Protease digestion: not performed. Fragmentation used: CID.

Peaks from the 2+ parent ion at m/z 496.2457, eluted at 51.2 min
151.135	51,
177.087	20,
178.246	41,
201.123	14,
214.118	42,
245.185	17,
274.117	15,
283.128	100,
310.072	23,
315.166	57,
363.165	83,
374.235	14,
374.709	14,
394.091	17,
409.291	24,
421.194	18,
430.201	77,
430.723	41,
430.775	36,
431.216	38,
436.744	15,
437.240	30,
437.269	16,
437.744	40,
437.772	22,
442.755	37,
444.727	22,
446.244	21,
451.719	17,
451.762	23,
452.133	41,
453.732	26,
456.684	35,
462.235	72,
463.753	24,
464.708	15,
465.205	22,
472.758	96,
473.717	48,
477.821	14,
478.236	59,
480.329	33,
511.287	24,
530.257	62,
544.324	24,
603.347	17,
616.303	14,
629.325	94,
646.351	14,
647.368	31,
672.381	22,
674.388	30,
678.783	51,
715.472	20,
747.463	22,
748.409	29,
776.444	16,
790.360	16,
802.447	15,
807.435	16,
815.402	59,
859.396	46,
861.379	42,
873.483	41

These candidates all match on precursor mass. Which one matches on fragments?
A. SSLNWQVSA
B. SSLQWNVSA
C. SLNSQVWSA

The answer is C. Series b and y, matched ions: 2 for A, 2 for B and 8 for C.

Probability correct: 0.99
Interpreted peaks:
m/z 177.087: y2
m/z 201.123: b2
m/z 315.166: b3
m/z 363.165: y3
m/z 462.235: y4
m/z 530.257: b5
m/z 629.325: b6
m/z 815.402: b7